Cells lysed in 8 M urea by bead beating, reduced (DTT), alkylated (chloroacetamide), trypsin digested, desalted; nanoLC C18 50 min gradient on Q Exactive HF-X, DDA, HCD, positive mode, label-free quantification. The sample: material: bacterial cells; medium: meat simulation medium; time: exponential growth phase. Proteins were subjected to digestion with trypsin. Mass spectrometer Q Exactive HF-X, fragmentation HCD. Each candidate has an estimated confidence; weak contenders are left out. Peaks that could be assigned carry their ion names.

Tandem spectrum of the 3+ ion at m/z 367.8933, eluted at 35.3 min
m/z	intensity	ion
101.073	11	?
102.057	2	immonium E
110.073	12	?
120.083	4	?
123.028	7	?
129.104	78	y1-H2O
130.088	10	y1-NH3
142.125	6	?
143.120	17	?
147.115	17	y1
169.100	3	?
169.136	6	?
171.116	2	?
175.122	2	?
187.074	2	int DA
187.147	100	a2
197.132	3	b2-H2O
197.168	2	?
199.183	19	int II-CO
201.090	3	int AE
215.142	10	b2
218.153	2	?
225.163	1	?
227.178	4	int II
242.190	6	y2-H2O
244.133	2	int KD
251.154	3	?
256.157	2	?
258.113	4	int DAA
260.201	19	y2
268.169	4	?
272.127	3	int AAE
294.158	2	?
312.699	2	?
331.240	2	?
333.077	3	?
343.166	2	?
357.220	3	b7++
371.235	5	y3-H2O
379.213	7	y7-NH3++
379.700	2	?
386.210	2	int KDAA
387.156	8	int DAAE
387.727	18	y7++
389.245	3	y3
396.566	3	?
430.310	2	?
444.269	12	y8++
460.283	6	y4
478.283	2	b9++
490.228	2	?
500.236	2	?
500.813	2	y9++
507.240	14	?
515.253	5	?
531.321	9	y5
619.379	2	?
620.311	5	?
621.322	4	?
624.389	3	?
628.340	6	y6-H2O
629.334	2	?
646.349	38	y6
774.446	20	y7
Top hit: TIIKDAAELK (99%)
Modifications: none; Chemical formula: C49H88N12O16; Theoretical neutral mass: 1100.6441 Da; Mass error: +12.6 ppm; Matched intensity: 75%; Backbone bonds with an ion: 9 of 9; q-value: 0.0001; Neutral mass: 1100.658 Da; Order not fixed by the main ion series: none